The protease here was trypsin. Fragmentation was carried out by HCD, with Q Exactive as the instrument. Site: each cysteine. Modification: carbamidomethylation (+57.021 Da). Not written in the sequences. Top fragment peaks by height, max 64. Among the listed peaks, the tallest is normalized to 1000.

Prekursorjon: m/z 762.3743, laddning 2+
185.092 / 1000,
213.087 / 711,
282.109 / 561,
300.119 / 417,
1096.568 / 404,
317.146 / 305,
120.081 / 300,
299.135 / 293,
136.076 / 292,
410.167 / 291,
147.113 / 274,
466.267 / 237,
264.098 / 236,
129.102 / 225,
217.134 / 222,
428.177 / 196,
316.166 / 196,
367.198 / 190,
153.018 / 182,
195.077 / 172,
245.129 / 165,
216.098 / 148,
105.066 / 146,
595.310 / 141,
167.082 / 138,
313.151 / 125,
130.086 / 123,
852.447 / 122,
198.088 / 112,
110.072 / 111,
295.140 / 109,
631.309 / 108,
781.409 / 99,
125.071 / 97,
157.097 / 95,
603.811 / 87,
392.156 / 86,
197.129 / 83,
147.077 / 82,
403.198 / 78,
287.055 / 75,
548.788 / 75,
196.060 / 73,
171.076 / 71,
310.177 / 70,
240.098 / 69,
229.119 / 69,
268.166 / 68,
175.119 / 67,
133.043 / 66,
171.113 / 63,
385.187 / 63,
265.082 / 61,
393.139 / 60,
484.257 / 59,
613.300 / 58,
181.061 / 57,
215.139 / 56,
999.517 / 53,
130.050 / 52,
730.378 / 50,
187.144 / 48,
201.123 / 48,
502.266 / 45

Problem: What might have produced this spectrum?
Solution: DPSQPFASVEVGYK
How sure: 99%
Other candidates: nothing close

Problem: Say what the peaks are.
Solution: [(185.092, "a2"), (213.087, "b2"), (282.109, "b3-H2O"), (300.119, "b3"), (1096.568, "y10"), (120.081, "imm. F"), (136.076, "imm. Y"), (410.167, "b4-H2O"), (147.113, "y1"), (466.267, "y4"), (129.102, "y1-H2O"), (217.134, "int(PF-CO)"), (428.177, "b4"), (316.166, "int(PFA)"), (367.198, "y3"), (195.077, "b2-H2O"), (245.129, "int(PF)"), (216.098, "int(SQ)"), (595.310, "y5"), (313.151, "int(PSQ)"), (130.086, "y1-NH3"), (852.447, "y8"), (198.088, "int(SQ-H2O)"), (295.140, "int(PSQ-H2O)"), (631.309, "int(PFASVE)"), (781.409, "y7"), (157.097, "int(VG)"), (603.811, "y11-H2O++"), (403.198, "int(PFAS)"), (548.788, "y10++"), (310.177, "y2"), (229.119, "int(VE)"), (999.517, "y9"), (201.123, "int(VE-CO)"), (502.266, "int(PFASV)")]

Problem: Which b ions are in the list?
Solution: b2, b3 and b4.

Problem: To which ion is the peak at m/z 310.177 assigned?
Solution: Ion: y2. m/z: 310.177. Corresponds to the last 2 residues (YK), charge 1+.

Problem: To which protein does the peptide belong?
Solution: Probable perosamine synthetase (orf40x4, O31009), residues 215 to 228 (shared; other genes: 2).

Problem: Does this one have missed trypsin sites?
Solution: Missed sites: 0.